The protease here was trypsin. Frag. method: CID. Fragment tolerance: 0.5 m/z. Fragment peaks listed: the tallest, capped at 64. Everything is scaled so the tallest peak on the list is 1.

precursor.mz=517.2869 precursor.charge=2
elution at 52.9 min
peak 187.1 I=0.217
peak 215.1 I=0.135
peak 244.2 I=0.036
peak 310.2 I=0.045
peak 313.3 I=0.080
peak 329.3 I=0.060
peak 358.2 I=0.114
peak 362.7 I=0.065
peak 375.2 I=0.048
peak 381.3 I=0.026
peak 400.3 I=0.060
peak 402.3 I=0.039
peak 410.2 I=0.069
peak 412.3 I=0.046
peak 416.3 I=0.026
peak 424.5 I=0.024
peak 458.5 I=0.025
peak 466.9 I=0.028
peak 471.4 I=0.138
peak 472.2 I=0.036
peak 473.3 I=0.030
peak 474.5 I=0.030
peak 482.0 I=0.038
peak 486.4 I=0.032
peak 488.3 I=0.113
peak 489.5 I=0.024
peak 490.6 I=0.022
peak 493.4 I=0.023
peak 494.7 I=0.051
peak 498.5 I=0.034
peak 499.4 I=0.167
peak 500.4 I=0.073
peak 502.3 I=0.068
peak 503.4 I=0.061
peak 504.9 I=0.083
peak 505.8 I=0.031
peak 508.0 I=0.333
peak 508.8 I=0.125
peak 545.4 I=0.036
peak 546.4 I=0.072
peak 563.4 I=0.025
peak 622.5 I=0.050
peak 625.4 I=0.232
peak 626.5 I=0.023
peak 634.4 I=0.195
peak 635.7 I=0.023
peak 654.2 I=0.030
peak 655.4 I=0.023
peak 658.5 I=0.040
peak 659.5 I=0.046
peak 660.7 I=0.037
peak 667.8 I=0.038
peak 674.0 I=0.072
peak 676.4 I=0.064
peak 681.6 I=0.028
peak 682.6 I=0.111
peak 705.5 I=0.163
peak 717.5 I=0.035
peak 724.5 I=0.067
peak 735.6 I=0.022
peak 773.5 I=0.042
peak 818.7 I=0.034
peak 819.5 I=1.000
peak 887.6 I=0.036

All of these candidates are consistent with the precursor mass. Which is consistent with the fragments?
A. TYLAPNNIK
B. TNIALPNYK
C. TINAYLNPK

Choice C, TINAYLNPK. Match counts for b and y ions: 6 for A, 11 for B and 14 for C.

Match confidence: very strong, 99%
Labelled peaks:
  187.1 a2
  215.1 b2
  244.2 y2
  329.3 b3
  358.2 y3
  400.3 b4
  471.4 y4
  472.2 y4 isotope
  508.0 p-H2O++
  545.4 b5-H2O
  563.4 b5
  634.4 y5
  658.5 b6-H2O
  676.4 b6
  705.5 y6
  773.5 b7-NH3
  819.5 y7
  887.6 b8